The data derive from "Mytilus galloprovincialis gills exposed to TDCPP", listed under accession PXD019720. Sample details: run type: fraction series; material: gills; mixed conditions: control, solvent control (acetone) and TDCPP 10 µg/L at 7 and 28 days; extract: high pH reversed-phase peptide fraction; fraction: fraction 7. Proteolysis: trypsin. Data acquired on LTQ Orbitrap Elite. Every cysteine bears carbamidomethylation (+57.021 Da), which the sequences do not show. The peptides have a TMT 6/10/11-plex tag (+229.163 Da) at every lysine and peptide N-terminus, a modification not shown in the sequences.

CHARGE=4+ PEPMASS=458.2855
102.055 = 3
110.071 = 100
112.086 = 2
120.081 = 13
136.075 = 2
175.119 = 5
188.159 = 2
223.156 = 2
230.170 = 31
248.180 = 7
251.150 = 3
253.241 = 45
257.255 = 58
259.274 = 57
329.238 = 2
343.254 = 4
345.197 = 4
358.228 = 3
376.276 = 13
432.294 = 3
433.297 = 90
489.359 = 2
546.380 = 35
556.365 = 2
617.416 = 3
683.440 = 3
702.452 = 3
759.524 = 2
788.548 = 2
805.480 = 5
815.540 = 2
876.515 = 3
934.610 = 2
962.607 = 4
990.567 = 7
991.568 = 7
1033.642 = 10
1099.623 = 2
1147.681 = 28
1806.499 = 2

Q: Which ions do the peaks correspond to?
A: 110.071 immonium H; 120.081 immonium F; 223.156 internal HL-CO; 230.170 intact tag; 251.150 internal HL; 345.197 b1; 376.276 y1; 433.297 y2; 546.380 y3; 683.440 y4; 702.452 b2; 815.540 b3; 934.610 a4; 962.607 b4; 1033.642 b5; 1147.681 b6

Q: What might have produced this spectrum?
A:
1) DKLFANHLGK (confidence 99%)

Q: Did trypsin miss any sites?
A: Missed after K2; count 1.